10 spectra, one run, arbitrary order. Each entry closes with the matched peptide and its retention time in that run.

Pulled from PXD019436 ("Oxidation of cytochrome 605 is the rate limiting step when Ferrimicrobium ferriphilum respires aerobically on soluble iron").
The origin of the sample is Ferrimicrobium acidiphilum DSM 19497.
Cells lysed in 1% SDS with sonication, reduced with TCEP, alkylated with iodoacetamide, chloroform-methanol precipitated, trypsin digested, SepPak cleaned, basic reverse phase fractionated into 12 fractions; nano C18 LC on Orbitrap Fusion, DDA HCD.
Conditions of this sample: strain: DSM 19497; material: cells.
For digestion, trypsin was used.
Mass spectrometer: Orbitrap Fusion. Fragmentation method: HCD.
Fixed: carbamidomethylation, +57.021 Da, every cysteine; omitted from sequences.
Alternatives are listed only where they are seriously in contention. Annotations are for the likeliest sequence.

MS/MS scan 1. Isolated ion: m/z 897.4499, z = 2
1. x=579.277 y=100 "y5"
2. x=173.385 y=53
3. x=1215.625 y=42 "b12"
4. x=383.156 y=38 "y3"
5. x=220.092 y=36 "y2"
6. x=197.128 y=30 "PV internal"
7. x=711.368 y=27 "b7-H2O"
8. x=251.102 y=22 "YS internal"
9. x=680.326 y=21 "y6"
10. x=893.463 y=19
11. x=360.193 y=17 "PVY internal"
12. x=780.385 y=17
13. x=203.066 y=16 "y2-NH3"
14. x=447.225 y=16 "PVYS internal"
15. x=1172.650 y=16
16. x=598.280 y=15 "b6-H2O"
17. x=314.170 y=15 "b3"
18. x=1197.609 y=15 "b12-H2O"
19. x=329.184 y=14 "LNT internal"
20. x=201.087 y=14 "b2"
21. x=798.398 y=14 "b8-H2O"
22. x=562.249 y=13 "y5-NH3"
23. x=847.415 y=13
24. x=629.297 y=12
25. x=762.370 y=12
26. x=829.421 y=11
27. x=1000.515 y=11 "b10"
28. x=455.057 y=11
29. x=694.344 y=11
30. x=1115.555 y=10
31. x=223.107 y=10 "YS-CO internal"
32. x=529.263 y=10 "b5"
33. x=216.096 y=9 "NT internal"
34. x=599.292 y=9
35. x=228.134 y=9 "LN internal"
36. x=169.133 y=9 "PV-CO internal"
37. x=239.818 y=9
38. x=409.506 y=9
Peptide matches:
1. AELNTSLSLANTPVYSN, probability 99%
Recorded at 36.7 min

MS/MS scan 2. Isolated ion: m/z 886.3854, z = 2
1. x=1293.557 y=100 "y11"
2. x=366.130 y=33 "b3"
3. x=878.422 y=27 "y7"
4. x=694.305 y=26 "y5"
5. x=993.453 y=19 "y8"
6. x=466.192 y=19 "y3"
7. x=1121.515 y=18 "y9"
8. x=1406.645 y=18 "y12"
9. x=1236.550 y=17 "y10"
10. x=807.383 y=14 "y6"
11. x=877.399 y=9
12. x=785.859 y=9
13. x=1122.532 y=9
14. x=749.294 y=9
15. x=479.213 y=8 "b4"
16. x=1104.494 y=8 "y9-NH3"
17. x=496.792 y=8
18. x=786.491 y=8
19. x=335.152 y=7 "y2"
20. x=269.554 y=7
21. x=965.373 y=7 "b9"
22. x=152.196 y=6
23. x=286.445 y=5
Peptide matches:
1. SDYLGDQDAIDIMCR, probability 99%
Recorded at 36.1 min

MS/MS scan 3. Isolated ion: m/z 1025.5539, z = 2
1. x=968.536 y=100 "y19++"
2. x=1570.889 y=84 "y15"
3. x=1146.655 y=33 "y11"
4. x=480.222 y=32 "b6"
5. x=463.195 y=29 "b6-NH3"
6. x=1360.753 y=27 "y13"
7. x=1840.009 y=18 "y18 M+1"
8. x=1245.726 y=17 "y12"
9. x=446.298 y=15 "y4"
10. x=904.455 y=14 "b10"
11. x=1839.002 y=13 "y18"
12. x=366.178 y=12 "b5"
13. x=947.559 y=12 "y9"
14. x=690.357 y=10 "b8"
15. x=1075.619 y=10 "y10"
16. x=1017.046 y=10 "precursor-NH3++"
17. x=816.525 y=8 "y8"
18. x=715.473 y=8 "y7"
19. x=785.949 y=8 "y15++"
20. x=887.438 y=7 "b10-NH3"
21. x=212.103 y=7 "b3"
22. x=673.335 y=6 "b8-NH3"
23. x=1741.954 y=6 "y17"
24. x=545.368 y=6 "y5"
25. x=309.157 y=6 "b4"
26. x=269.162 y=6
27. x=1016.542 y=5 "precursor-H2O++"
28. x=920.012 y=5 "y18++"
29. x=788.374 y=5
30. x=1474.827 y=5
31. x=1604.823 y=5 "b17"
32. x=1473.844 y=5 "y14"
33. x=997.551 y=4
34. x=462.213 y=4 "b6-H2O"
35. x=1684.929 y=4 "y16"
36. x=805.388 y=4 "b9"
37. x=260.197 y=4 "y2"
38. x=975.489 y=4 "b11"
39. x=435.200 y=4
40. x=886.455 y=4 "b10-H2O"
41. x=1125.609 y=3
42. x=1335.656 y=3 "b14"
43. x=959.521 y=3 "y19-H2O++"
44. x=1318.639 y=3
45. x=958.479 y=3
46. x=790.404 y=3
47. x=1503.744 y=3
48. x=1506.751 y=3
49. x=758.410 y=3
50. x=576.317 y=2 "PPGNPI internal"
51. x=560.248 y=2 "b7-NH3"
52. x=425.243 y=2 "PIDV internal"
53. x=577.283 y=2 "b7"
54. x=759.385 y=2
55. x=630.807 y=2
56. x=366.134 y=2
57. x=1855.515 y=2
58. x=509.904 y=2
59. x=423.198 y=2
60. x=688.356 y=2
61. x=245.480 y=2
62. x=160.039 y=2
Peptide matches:
1. GGPPGNPIDVAQMTGLVSVLK, probability 99%
Recorded at 45.6 min

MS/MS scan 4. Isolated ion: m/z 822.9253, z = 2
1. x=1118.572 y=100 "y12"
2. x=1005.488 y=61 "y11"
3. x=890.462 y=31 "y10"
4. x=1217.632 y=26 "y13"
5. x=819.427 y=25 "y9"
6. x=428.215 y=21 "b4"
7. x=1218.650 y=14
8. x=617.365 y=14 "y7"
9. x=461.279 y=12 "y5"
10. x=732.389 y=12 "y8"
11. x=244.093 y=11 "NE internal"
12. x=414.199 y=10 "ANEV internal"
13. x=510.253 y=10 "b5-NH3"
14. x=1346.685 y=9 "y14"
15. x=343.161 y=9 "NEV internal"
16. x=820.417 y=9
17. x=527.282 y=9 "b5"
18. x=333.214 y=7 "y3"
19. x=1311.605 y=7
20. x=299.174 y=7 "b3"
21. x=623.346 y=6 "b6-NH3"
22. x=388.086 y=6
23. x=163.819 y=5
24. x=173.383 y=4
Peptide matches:
1. LANEVLDASN[Deamidated]GVGASVK, probability 99%
Recorded at 29.6 min

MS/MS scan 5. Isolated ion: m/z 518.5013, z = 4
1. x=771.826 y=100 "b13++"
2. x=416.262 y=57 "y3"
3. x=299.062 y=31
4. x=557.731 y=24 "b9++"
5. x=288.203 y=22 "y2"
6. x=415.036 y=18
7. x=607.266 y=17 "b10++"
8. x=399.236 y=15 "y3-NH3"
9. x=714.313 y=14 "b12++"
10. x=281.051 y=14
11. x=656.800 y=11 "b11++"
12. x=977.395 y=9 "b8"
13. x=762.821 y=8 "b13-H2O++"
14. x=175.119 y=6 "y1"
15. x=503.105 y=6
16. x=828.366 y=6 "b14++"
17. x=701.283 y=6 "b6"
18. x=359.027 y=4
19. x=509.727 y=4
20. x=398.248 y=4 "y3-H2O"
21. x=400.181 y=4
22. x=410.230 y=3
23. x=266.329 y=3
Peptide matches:
1. GQRDDEFQ[Deamidated]HVVDDIQLR, probability 95%
Recorded at 34.4 min

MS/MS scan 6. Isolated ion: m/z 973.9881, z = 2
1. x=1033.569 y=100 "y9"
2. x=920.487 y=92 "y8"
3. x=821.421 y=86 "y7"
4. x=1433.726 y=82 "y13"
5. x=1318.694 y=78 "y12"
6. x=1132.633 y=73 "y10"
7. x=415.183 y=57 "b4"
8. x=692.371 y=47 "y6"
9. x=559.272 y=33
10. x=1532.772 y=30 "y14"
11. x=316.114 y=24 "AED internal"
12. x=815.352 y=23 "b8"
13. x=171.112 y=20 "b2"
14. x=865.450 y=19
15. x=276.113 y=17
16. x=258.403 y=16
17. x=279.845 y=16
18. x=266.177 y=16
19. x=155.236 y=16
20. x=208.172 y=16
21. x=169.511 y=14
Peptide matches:
1. VAEDVDGEVLVQ[Deamidated]GNQVFK, probability 98%
Recorded at 35.4 min

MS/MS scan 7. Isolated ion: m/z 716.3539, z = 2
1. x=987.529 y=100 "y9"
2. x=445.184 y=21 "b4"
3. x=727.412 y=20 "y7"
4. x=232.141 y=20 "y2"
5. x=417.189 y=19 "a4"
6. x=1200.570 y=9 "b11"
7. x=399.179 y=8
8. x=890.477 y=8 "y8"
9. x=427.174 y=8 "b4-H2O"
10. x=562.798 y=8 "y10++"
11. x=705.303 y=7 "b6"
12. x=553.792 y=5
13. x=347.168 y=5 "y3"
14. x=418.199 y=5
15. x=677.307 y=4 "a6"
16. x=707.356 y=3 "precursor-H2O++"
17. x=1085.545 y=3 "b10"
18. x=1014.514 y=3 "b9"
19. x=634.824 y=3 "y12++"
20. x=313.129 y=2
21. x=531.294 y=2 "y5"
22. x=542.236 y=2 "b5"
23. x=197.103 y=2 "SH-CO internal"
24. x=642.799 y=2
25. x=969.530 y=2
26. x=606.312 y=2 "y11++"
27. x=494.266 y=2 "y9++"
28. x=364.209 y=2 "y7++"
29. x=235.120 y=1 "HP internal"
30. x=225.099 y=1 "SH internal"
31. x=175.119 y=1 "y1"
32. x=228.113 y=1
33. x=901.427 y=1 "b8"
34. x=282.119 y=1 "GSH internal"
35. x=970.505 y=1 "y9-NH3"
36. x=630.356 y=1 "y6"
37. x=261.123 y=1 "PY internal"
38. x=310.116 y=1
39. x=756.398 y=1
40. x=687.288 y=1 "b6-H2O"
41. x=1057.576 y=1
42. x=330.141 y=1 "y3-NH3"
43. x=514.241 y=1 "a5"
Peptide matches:
1. YGSHPYPVIAN[Deamidated]GR, probability 99%
Recorded at 23.8 min

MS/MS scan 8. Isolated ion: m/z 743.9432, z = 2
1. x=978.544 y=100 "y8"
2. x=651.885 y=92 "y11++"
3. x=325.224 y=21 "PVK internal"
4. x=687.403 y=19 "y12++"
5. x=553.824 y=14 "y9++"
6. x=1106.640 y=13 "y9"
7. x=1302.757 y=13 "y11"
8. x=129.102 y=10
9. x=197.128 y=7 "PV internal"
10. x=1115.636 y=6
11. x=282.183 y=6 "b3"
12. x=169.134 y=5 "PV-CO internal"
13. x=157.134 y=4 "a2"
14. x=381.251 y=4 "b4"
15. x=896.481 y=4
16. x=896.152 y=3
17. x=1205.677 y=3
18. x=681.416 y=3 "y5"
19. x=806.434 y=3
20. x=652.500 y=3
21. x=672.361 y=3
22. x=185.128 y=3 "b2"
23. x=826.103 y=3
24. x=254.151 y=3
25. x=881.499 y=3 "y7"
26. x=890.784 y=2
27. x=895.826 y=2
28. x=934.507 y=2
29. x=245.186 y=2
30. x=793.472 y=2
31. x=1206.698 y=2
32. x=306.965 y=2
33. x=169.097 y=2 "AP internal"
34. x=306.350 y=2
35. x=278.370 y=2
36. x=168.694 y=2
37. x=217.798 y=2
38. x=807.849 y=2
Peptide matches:
1. IAPVKPAEFVIFR, probability 99%
Recorded at 38.2 min

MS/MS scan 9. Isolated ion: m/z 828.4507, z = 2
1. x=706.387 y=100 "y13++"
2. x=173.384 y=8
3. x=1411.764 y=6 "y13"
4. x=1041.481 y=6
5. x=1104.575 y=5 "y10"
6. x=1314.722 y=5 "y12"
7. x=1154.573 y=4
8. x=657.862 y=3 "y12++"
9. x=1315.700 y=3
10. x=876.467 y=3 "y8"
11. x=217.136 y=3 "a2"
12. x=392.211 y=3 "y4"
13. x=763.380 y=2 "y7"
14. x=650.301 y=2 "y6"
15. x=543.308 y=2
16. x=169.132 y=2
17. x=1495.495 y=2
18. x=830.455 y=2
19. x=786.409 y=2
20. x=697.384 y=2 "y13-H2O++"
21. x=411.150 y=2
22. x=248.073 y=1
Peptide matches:
1. LMPPIEVLLEETGSK, probability 99%
Recorded at 60.9 min

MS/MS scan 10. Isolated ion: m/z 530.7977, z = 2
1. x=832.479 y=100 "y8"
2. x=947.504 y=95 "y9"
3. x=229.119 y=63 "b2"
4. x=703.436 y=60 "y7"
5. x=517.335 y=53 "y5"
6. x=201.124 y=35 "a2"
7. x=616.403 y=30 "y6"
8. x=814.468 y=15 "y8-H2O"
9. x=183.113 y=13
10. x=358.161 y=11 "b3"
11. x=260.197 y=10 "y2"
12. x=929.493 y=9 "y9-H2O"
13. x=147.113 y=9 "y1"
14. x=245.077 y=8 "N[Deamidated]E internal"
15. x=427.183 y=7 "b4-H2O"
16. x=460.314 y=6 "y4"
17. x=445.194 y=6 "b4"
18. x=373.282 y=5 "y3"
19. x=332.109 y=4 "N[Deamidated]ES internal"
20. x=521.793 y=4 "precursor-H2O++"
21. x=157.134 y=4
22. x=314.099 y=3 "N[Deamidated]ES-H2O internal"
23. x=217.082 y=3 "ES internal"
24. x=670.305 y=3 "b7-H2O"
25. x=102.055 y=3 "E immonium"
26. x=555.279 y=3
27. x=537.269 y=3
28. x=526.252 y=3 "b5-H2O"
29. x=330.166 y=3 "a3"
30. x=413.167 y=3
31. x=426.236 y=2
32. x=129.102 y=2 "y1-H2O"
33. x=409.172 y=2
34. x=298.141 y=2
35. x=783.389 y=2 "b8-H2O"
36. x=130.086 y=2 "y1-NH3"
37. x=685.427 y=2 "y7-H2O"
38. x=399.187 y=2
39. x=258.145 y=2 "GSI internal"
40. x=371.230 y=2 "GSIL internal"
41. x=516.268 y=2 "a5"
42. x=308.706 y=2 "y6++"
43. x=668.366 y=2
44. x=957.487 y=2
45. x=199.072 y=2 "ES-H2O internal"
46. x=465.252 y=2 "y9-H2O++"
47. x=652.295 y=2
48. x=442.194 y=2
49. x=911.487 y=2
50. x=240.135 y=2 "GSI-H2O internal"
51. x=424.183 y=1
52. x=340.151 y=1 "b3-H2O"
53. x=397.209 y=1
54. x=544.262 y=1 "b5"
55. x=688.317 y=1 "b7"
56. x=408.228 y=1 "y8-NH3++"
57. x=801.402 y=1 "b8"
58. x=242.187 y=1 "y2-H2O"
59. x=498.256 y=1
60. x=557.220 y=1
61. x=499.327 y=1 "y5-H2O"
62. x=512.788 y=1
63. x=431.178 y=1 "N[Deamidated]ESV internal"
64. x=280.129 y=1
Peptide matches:
1. LN[Deamidated]ESVGSILK, probability 99%
Recorded at 29.9 min